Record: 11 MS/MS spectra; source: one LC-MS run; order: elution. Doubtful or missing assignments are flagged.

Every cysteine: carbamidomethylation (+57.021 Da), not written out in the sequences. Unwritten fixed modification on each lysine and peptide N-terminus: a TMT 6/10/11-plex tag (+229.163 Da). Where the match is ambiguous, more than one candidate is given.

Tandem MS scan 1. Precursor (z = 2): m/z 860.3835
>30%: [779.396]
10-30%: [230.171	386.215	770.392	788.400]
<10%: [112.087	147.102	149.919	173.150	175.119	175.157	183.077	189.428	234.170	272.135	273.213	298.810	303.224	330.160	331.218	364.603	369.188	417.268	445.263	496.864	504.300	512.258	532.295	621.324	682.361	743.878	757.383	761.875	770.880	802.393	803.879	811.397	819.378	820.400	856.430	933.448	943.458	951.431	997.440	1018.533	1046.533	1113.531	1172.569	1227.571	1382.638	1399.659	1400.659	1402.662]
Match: TNSM(ox)SSSGLGS(ph)PNR
Est. probability: 99%
Peak assignments: 112.087 is imm. R-NH3 | 175.119 is y1 | 230.171 is tag ion | 272.135 is y2-NH3 | 303.224 is a1 | 331.218 is b1 | 369.188 is y3-NH3 | 386.215 is y3 | 417.268 is a2 | 445.263 is b2 | 504.300 is a3 | 512.258 is y5-H3PO4 | 532.295 is b3 | 682.361 is y7-H3PO4 | 811.397 is parent-H3PO4^2 | 856.430 is y9-H3PO4 | 933.448 is b8-CH4SO | 943.458 is y10-H3PO4 | 997.440 is b8 | 1046.533 is b9-CH4SO

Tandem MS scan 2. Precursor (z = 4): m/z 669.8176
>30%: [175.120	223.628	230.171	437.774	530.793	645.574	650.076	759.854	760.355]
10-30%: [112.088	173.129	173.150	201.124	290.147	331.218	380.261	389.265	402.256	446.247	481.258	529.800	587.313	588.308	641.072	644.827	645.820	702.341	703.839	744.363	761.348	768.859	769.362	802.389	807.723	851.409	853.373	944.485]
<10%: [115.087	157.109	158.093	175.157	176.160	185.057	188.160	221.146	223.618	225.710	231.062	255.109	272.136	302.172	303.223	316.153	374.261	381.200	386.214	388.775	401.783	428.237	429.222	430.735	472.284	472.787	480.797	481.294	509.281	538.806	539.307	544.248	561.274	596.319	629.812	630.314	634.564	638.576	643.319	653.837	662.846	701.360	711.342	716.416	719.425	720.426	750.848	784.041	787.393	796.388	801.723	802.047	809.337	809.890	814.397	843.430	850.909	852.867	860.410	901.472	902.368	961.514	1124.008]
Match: TAKDS(ph)DDDDDVTVTVDRDR
Est. probability: 99%
Peak assignments: 112.088 is imm. R-NH3 | 157.109 is y1-H2O | 158.093 is y1-NH3 | 173.129 is internal-VT-CO | 175.120 is y1 | 201.124 is internal-VT | 223.628 is y3^2 | 230.171 is tag ion | 231.062 is internal-DD | 272.136 is y2-H2O | 290.147 is y2 | 302.172 is internal-TVT | 303.223 is a1 | 316.153 is internal-DVT | 331.218 is b1 | 374.261 is a2 | 380.261 is b3^2 | 381.200 is y6^2 | 402.256 is b2 | 428.237 is y3-H2O | 429.222 is y3-NH3 | 430.735 is y7^2 | 437.774 is b4^2 | 446.247 is y3 | 472.284 is b5-H3PO4^2 | 481.258 is y8^2 | 529.800 is b6-H3PO4^2 | 530.793 is y9^2 | 544.248 is y4-NH3 | 561.274 is y4 | 587.313 is b7-H3PO4^2 | 588.308 is y10^2 | 643.319 is y5-NH3 | 644.827 is b8-H3PO4^2 | 645.820 is y11^2 | 702.341 is b9-H3PO4^2 | 744.363 is y6-NH3 | 759.854 is b10-H3PO4^2 | 760.355 is b10-H3PO4^2+i | 843.430 is y7-NH3 | 852.867 is y15-H3PO4^2 | 944.485 is y8-NH3 | 961.514 is y8

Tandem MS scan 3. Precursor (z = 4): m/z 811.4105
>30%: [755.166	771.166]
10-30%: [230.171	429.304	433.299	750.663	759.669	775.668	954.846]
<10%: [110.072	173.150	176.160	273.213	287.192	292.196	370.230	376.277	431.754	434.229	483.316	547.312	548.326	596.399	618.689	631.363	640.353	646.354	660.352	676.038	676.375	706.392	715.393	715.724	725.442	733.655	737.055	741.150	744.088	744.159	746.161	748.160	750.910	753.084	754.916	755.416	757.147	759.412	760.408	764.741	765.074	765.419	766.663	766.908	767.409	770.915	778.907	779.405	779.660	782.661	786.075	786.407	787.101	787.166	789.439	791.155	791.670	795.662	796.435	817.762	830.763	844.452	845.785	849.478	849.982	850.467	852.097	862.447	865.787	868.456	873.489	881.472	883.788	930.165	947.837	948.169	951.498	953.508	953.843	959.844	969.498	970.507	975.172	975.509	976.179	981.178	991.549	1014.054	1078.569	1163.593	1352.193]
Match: GM(ox)IIEHEGDRPAS(ph)KTEIEM(ox)DGK
Est. probability: 50%
Runners-up: GM(ox)IIEHEGDRPASKT(ph)EIEM(ox)DGK 40%
The fragments leave the site open.
Peak assignments for the first candidate: 110.072 is imm. H | 230.171 is tag ion | 287.192 is b1 | 370.230 is b2-CH4SO | 376.277 is y1 | 433.299 is y2 | 434.229 is b2 | 483.316 is b3-CH4SO | 547.312 is b3 | 548.326 is y3 | 596.399 is b4-CH4SO | 631.363 is y4-CH4SO | 725.442 is b5-CH4SO | 760.408 is y5-CH4SO | 789.439 is b5 | 873.489 is y6-CH4SO | 881.472 is y12-H3PO4^2 | 991.549 is b7-CH4SO | 1163.593 is b9-CH4SO

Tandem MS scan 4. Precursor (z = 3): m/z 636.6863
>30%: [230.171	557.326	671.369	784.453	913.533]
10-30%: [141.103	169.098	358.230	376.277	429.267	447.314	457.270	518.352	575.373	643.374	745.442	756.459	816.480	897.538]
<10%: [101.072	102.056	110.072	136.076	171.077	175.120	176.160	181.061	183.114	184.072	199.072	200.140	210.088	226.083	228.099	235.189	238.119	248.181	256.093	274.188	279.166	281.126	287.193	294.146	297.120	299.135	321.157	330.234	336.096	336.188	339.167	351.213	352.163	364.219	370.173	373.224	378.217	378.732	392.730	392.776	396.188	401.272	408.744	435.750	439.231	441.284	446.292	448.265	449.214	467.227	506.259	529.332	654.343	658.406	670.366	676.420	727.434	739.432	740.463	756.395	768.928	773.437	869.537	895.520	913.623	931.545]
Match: GAAQNIIPAS(ph)TGAAK
Est. probability: 90%
Runners-up: GAAQNIIPAST(ph)GAAK 10%
The fragments leave the site open.
Peak assignments for the first candidate: 101.072 is imm. Q | 141.103 is internal-PA-CO | 169.098 is internal-PA | 230.171 is tag ion | 287.193 is b1 | 330.234 is a2 | 336.096 is internal-PAS(ph) | 358.230 is b2 | 373.224 is y6-H3PO4^2 | 376.277 is y1 | 401.272 is a3 | 408.744 is y7-H3PO4^2 | 429.267 is b3 | 447.314 is y2 | 449.214 is y7-NH3^2 | 457.270 is y8-H3PO4^2 | 506.259 is y8^2 | 518.352 is y3 | 529.332 is a4 | 557.326 is b4 | 575.373 is y4 | 643.374 is a5 | 654.343 is b5-NH3 | 658.406 is y5-H2O | 671.369 is b5 | 676.420 is y5 | 745.442 is y6-H3PO4 | 756.459 is a6 | 784.453 is b6 | 816.480 is y7-H3PO4 | 869.537 is a7 | 897.538 is b7 | 913.533 is y8-H3PO4

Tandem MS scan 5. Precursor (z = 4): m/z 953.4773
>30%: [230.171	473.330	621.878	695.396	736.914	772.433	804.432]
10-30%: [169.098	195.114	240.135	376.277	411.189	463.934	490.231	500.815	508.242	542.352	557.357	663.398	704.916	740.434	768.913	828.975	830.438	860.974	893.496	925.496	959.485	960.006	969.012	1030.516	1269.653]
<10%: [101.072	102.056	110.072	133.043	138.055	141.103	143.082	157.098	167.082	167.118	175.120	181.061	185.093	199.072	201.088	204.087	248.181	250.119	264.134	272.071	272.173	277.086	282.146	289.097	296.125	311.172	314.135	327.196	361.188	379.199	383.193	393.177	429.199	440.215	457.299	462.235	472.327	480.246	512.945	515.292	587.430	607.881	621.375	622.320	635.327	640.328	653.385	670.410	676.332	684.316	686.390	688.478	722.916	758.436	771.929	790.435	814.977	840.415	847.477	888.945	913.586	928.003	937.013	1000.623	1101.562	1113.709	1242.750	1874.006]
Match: KTPQSLEM(ox)M(ox)AIESPPPSEPAAAECQS(ph)PK
Est. probability: 99%
Peak assignments: 101.072 is imm. Q | 102.056 is imm. E | 133.043 is imm. C(cam) | 141.103 is internal-PA-CO | 143.082 is internal-AA | 157.098 is internal-SP-CO | 167.082 is internal-SP-H2O | 167.118 is internal-PP-CO | 169.098 is internal-PA | 185.093 is internal-SP | 195.114 is internal-PP | 201.088 is internal-AE | 230.171 is tag ion | 240.135 is internal-PAA | 264.134 is internal-SPP-H2O | 277.086 is internal-EM(ox) | 282.146 is internal-SPP | 289.097 is internal-CQ | 296.125 is internal-ESP-H2O | 311.172 is internal-PAAA | 314.135 is internal-ESP | 376.277 is y1 | 379.199 is internal-SPPP | 411.189 is internal-ESPP | 440.215 is internal-PAAAE | 457.299 is b4^2 | 473.330 is y2 | 480.246 is y6-H3PO4^2 | 500.815 is b5^2 | 508.242 is internal-PPPSE | 542.352 is y3-H3PO4 | 557.357 is b6^2 | 587.430 is b1 | 621.878 is b7^2 | 622.320 is y3-H2O | 635.327 is y10-H3PO4^2 | 640.328 is y3 | 670.410 is y4-H3PO4 | 684.316 is y10^2 | 686.390 is b8-H2O^2 | 688.478 is b2 | 695.396 is b8^2 | 768.913 is b9^2 | 804.432 is b10^2 | 830.438 is y5-H3PO4 | 840.415 is y14-H3PO4^2 | 860.974 is b11^2 | 888.945 is y15-H3PO4^2 | 913.586 is b4 | 925.496 is b12^2 | 959.485 is y6-H3PO4 | 960.006 is b13-H2O^2 | 969.012 is b13^2 | 1000.623 is b5 | 1030.516 is y7-H3PO4 | 1101.562 is y8-H3PO4 | 1113.709 is b6 | 1242.750 is b7 | 1269.653 is y10-H3PO4

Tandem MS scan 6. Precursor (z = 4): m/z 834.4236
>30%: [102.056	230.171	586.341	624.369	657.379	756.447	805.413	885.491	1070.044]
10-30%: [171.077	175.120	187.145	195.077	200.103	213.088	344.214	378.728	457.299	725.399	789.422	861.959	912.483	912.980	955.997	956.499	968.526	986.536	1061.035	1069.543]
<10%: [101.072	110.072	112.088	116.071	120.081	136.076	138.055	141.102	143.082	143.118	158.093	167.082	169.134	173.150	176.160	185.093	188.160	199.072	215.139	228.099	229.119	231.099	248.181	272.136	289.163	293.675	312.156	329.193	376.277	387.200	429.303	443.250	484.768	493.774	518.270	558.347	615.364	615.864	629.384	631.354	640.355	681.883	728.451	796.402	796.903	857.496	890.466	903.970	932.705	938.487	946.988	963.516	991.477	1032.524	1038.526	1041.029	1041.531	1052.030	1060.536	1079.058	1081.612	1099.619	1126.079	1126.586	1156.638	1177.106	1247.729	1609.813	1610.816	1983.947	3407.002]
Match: NLEAVETLGS(ph)TSTICSDKTGTLTQNR
Est. probability: 55%
Runners-up: NLEAVETLGST(ph)STICSDKTGTLTQNR 25%; NLEAVETLGSTS(ph)TICSDKTGTLTQNR 15%
The fragments leave the site open.
Peak assignments for the first candidate: 101.072 is imm. Q | 102.056 is imm. E | 112.088 is imm. R-NH3 | 158.093 is y1-NH3 | 175.120 is y1 | 187.145 is internal-TL-CO | 213.088 is internal-ET-H2O | 215.139 is internal-TL | 229.119 is internal-VE | 230.171 is tag ion | 231.099 is internal-ET | 272.136 is y2-NH3 | 289.163 is y2 | 344.214 is b1 | 429.303 is a2 | 443.250 is internal-VETL | 457.299 is b2 | 518.270 is y4 | 558.347 is a3 | 586.341 is b3 | 615.364 is y9-H2O^2 | 615.864 is y9-H2O^2+i | 624.369 is y9^2 | 629.384 is a4 | 631.354 is y5 | 640.355 is b4-NH3 | 657.379 is b4 | 681.883 is y10^2 | 725.399 is y11^2 | 728.451 is a5 | 756.447 is b5 | 789.422 is y7 | 796.402 is y12-H2O^2 | 796.903 is y12-NH3^2 | 805.413 is y12^2 | 857.496 is a6 | 861.959 is y13^2 | 885.491 is b6 | 890.466 is y8 | 903.970 is y14-NH3^2 | 912.483 is y14^2 | 912.980 is y14^2+i | 946.988 is y15-H2O^2 | 955.997 is y15^2 | 956.499 is y15^2+i | 968.526 is b7-H2O | 986.536 is b7 | 1041.029 is y17-H3PO4^2 | 1041.531 is y17-H3PO4^2+i | 1069.543 is y18-H3PO4^2 | 1070.044 is y18-H3PO4^2+i | 1081.612 is b8-H2O | 1099.619 is b8 | 1126.079 is y19-H3PO4^2 | 1126.586 is y19-H3PO4^2+i | 1156.638 is b9 | 1247.729 is y9 | 1609.813 is y12 | 1610.816 is y12+i

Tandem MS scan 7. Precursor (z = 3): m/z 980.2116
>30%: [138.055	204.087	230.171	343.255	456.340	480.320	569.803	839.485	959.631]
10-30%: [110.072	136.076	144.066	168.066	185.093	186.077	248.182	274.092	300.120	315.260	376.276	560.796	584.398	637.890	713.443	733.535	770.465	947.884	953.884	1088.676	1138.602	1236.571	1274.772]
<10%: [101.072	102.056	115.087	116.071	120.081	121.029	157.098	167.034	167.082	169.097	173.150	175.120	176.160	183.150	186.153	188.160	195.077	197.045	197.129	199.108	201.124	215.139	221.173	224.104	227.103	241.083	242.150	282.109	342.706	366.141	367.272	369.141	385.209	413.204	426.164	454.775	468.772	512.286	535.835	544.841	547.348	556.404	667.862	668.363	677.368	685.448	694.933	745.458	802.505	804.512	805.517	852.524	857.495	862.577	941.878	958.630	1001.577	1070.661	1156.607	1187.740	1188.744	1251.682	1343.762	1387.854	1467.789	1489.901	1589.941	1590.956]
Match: LLQEGS(ph)PSDITTLSVEPEKK
Est. probability: 90%
Runners-up: LLQEGSPS(ph)DITTLSVEPEKK 10%
The fragments leave the site open.
Peak assignments for the first candidate: 101.072 is imm. Q | 102.056 is imm. E | 230.171 is tag ion | 282.109 is internal-PSD-H2O | 300.120 is internal-PSD | 315.260 is a1 | 343.255 is b1 | 367.272 is y2^2 | 376.276 is y1 | 413.204 is internal-PSDI | 456.340 is b2 | 480.320 is y4^2 | 535.835 is y5-H2O^2 | 544.841 is y5^2 | 556.404 is a3 | 584.398 is b3 | 637.890 is y7^2 | 685.448 is a4 | 713.443 is b4 | 733.535 is y2 | 770.465 is b5 | 839.485 is b6-H3PO4 | 862.577 is y3 | 959.631 is y4 | 1001.577 is y14^2 | 1070.661 is y5-H2O | 1088.676 is y5 | 1138.602 is b9-H3PO4 | 1187.740 is y6 | 1188.744 is y6+i | 1236.571 is b9 | 1251.682 is b10-H3PO4 | 1274.772 is y7 | 1387.854 is y8 | 1589.941 is y10 | 1590.956 is y10+i

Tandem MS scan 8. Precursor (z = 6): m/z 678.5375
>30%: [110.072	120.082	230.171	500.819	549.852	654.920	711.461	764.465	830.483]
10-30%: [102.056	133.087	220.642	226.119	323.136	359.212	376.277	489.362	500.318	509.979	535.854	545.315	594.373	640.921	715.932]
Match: ESVPKVPLLFSDEEDS(ph)EVPSGVKPEDLK
Est. probability: 50%
Runners-up: ESVPKVPLLFS(ph)DEEDSEVPSGVKPEDLK 40%
The fragments leave the site open.
Peak assignments for the first candidate: 102.056 is imm. E | 120.082 is imm. F | 230.171 is tag ion | 359.212 is b1 | 376.277 is y1 | 489.362 is y2 | 500.318 is b5^2 | 509.979 is y10^3 | 545.315 is b3 | 549.852 is b6^2 | 594.373 is y6^2 | 654.920 is b8^2 | 711.461 is b9^2 | 715.932 is y9^2 | 764.465 is y10^2 | 830.483 is y5

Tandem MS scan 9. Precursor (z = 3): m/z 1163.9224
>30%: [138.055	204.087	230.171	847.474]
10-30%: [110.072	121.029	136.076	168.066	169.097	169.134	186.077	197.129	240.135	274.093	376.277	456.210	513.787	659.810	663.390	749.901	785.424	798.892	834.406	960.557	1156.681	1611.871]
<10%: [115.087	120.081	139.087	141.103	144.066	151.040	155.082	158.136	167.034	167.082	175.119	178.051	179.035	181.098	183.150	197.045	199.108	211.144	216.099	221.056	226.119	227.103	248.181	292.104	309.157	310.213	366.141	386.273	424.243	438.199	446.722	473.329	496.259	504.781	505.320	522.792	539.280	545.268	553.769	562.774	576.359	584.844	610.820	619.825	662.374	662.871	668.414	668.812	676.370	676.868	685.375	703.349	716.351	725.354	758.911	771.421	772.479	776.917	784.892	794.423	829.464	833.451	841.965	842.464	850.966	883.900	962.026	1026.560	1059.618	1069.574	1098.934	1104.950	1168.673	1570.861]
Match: RRGSGS(ph)VDET(ph)LFALPAASEPVIPSSAEK
Est. probability: 25%
Runners-up: RRGS(ph)GSVDET(ph)LFALPAASEPVIPSSAEK 25%; RRGS(ph)GS(ph)VDETLFALPAASEPVIPSSAEK 20%; RRGSGS(ph)VDETLFALPAAS(ph)EPVIPSSAEK 15%
The fragments leave the site open.
Peak assignments for the first candidate: 120.081 is imm. F | 230.171 is tag ion | 240.135 is internal-PAA | 310.213 is internal-PVI | 376.277 is y1 | 386.273 is b1 | 424.243 is y6^2 | 446.722 is b6-H2O^2 | 456.210 is internal-PAASE | 496.259 is b7-H2O^2 | 505.320 is y2 | 513.787 is b8-H3PO4^2 | 553.769 is b8-H2O^2 | 562.774 is b8^2 | 576.359 is y3 | 663.390 is y4 | 668.414 is b4-H2O | 668.812 is b10-H3PO4^2 | 725.354 is b11-H3PO4^2 | 798.892 is b12-H3PO4^2 | 829.464 is y6-H2O | 834.406 is b13-H3PO4^2 | 847.474 is y6 | 960.557 is y7 | 1026.560 is b8-H3PO4 | 1059.618 is y8 | 1156.681 is y9 | 1611.871 is y14

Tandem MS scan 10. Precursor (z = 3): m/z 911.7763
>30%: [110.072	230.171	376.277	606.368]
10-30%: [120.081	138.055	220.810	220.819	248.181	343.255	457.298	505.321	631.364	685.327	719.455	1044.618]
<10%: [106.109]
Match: INPYM(ox)SS(ph)PCHIEM(ox)ILTEK
Est. probability: 55%
Runners-up: INPYM(ox)S(ph)SPCHIEM(ox)ILTEK 20%; INPY(ph)M(ox)SSPCHIEM(ox)ILTEK 10%
The fragments leave the site open.
Peak assignments for the first candidate: 110.072 is imm. H | 230.171 is tag ion | 343.255 is b1 | 376.277 is y1 | 457.298 is b2 | 505.321 is y2 | 606.368 is y3 | 719.455 is y4 | 1044.618 is y7-CH4SO

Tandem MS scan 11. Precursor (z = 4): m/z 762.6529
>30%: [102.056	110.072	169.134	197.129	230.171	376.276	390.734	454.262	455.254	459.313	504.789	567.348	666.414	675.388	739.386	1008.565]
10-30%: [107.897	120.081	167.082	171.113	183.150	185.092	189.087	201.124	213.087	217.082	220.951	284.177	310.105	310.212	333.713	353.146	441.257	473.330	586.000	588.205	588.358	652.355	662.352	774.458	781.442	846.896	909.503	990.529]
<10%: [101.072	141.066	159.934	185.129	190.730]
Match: SHLVNEVPVLAS(ph)PDLLSEVSEM(ox)K
Est. probability: 70%
Runners-up: SHLVNEVPVLASPDLLS(ph)EVSEM(ox)K 20%
The fragments leave the site open.
Peak assignments for the first candidate: 102.056 is imm. E | 110.072 is imm. H | 169.134 is internal-VP-CO | 185.092 is internal-PD-CO | 185.129 is internal-LA | 189.087 is internal-SE-CO | 197.129 is internal-VP | 201.124 is internal-LS | 213.087 is internal-PD | 217.082 is internal-SE | 230.171 is tag ion | 284.177 is b3^2 | 310.212 is internal-PVL | 333.713 is b4^2 | 376.276 is y1 | 390.734 is b5^2 | 454.262 is b2 | 455.254 is b6^2 | 459.313 is y2-CH4SO | 504.789 is b7^2 | 567.348 is b3 | 588.358 is y3-CH4SO | 652.355 is y3 | 666.414 is b4 | 675.388 is y4-CH4SO | 739.386 is y4 | 774.458 is y5-CH4SO | 909.503 is b6 | 990.529 is y7-CH4SO | 1008.565 is b7

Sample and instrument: Sample: Mus musculus. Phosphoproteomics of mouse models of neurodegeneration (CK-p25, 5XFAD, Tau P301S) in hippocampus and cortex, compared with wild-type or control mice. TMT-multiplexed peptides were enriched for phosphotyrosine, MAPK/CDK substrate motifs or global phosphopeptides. The sample: method: TMT labelled, phosphopeptide enrichment, LC-MS/MS. Protein digestion was performed with trypsin. Tandem mass spectra were obtained by HCD.